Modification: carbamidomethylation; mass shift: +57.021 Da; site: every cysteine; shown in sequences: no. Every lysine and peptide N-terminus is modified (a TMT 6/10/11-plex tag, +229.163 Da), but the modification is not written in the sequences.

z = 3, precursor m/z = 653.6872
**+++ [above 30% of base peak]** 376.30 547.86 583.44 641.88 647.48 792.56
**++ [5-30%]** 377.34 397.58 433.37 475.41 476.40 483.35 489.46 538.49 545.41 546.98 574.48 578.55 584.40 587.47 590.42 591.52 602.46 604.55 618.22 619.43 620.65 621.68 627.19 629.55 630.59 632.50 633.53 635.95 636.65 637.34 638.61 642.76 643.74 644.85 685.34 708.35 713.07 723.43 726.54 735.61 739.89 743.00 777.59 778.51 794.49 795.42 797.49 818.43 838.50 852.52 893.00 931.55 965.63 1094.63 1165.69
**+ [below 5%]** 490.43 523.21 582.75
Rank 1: N(deam)SIYSGLEAFGDVK - high, 95%
Mods: deamidation on N1
Molecular formula: C83[13C]8H141N17[15N]2O28
Theoretical neutral mass: 1958.0403 Da
Mass error: -0.2 ppm
Matched intensity: 51%
Bond coverage: 9 of 13
From protein: Hydroxymethylglutaryl-CoA synthase, cytoplasmic (HMGCS1, Q01581)
Taxon: Homo sapiens
Measured neutral mass: 1958.040 Da
Order taken from the database: N1-I3, Y4-G6
Peaks accounted for: y1 = 376.30, y2 = 475.41, y3 = 590.42, y4 = 647.48, y5 = 794.49, y6++ = 433.37, b3 = 545.41, b6 = 852.52, b7 = 965.63, b7++ = 483.35, b8 = 1094.63, b8++ = 547.86, b9 = 1165.69, b11++ = 685.34, b12++ = 743.00, b13++ = 792.56, b4 or y11++ = 708.35, y1 M+1 = 377.34, y2 M+1 = 476.40, y3 M+1 = 591.52

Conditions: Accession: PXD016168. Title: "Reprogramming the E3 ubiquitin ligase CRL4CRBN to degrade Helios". The sample material stems from Homo sapiens. Recorded for this sample: run type: fraction series; strain: Jurkat; material: cells; health: T-cell acute lymphoblastic leukemia cell line; time: 4 hours; tmt channels: vehicle (DMSO) x3, ALV1 1 µM, ALV2 1 µM; fraction: 15. The peptides come from proteins digested with trypsin. MS2 spectra: CID, acquired on Orbitrap Fusion Lumos. Expect fragment mass errors of up to 0.5 m/z.